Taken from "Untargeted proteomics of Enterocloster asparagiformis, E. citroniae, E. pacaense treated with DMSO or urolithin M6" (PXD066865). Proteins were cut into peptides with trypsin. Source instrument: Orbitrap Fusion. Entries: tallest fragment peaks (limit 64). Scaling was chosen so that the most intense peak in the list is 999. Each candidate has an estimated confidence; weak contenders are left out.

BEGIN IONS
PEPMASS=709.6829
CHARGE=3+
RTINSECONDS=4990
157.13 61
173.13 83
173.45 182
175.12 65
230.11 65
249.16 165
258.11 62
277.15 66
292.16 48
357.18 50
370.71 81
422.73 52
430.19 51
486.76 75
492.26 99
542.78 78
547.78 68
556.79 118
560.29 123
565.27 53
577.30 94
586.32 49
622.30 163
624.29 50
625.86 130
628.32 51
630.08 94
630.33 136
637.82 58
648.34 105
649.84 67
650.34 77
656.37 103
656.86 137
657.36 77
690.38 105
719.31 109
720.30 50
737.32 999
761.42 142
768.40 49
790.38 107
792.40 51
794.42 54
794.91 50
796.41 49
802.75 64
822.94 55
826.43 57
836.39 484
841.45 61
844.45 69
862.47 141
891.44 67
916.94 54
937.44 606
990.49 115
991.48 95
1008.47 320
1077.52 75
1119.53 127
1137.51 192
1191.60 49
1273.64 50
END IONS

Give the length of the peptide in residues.
19 residues.

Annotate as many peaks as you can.
175.12 (y1) | 230.11 (TQ internal) | 249.16 (a2) | 258.11 (QE internal) | 277.15 (b2) | 292.16 (YK internal) | 357.18 (GDIA internal) | 422.73 (b8-H2O²⁺) | 430.19 (ATQE internal) | 486.76 (b9-H2O²⁺) | 560.29 (b10²⁺) | 565.27 (y4) | 577.30 (b5) | 622.30 (y5) | 624.29 (y11-H2O²⁺) | 637.82 (b12-NH3²⁺) | 690.38 (b6) | 719.31 (y6-H2O) | 720.30 (y6-NH3) | 737.32 (y6) | 761.42 (b7) | 836.39 (y7) | 844.45 (b8-H2O) | 862.47 (b8) | 916.94 (y17-H2O²⁺) | 937.44 (y8) | 1008.47 (y9) | 1137.51 (y10) | 1273.64 (b12-H2O)

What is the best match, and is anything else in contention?
1) IYKGDIATQEATVS[+27.9949]GNFER, 90%

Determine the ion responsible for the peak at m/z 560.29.
The peak at m/z 560.29 belongs to b10²⁺, i.e. the first 10 residues (IYKGDIATQE), charge 2+.